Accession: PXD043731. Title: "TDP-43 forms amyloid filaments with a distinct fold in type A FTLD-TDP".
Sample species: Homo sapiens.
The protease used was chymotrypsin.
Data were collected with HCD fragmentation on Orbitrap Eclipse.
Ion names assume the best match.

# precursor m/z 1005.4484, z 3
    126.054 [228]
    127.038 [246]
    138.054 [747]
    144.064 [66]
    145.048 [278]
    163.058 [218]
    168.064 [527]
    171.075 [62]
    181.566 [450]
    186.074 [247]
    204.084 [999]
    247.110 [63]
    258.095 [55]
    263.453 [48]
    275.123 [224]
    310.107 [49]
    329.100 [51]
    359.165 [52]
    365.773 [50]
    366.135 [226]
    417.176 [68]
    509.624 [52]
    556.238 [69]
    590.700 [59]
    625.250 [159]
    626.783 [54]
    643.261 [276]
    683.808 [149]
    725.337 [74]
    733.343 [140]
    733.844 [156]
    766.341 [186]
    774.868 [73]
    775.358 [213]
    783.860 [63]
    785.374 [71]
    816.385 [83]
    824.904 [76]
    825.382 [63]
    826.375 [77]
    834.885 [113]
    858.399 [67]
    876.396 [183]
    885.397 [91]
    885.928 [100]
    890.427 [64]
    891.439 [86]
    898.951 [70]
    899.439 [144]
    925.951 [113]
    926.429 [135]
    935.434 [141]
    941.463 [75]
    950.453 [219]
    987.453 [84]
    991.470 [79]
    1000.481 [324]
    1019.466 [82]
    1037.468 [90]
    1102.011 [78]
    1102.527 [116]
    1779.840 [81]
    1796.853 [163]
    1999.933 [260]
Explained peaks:
138.054  HexNAc fragment
144.064  HexNAc fragment
168.064  HexNAc-2H2O
186.074  HexNAc-H2O
204.084  HexNAc
275.123  b2
366.135  HexHexNAc
556.238  b5
625.250  b6-H2O
626.783  b12++
643.261  b6
683.808  b13++
733.343  b14++
733.844  b14++ iso1
774.868  b15-H2O++
775.358  b15-NH3++
783.860  b15++
824.904  b16-NH3++
898.951  Y0++
950.453  b9
1000.481  Y1++
1019.466  b10-H2O
Likeliest peptide: HHSGHSPPISSQN(HexNAc2Hex5)VTVL via the M+1 peak 0.90
Calculated mass: 3012.3194 Da | Backbone bonds with an ion: 8 of 16 | Measured neutral mass: 3013.323 Da (M+1 peak)